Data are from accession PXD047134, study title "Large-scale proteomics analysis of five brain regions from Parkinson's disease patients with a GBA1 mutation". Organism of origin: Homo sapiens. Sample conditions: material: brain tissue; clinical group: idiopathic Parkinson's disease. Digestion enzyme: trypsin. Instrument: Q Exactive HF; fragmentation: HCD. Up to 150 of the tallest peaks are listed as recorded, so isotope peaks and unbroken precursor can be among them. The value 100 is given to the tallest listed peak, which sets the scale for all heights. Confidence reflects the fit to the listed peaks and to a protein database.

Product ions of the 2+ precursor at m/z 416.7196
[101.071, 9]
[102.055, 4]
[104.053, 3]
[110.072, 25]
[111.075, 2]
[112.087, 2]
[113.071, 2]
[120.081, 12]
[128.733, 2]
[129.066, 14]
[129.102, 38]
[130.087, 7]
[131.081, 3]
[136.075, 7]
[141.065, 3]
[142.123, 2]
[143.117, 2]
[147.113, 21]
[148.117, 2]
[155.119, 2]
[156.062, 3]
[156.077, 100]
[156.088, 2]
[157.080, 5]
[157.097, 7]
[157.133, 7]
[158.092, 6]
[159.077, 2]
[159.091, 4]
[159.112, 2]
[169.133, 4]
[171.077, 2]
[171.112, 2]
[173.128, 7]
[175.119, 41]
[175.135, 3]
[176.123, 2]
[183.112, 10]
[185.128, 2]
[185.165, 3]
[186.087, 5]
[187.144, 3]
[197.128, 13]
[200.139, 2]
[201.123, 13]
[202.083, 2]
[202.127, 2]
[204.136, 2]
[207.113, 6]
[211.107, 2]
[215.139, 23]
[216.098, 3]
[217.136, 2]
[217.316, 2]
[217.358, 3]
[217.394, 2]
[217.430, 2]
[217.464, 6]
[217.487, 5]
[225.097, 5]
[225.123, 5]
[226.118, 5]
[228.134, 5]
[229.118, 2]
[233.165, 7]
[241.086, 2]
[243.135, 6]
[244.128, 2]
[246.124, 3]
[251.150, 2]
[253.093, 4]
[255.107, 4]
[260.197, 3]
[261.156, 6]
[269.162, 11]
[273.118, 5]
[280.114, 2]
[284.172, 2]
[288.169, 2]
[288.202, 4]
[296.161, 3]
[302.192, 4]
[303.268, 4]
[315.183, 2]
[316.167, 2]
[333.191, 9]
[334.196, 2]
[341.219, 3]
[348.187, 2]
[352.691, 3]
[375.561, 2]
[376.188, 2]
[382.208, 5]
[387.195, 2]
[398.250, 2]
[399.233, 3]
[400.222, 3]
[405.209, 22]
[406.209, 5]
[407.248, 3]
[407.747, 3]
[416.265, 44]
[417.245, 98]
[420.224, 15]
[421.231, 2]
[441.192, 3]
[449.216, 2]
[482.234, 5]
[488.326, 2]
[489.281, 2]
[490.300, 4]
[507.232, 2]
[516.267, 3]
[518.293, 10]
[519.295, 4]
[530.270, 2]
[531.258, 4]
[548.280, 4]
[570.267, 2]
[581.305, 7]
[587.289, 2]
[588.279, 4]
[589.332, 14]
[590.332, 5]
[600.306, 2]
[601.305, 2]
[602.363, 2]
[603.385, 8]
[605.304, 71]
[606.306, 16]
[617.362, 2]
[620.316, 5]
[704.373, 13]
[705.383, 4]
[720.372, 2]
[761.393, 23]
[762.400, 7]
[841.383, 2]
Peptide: AGVGQSWK (confidence 99%)
Error: +0.9 ppm | Share of listed intensity explained: 29% | Species: Homo sapiens | Residues whose order the peaks leave open: none
Peak assignments:
y1	147.11
y2	333.19
y3	420.22
y4	548.28
y5	605.30
y6	704.37
y6++	352.69
y7	761.39
b2	129.07
b3	228.13
y1-H2O	129.10
y1-NH3	130.09
y2-H2O	315.18
y2-NH3	316.17
y4-H2O	530.27
y4-NH3	531.26
y5-H2O	587.29
y5-NH3	588.28
b6-H2O	482.23
a2	101.07
a3	200.14
internal GQS-H2O	255.11
internal GQS	273.12
Imm-W	159.09
y1 iso1	148.12
y2 iso1	334.20
y3 iso1	421.23
y5 iso1	606.31
y7 iso1	762.40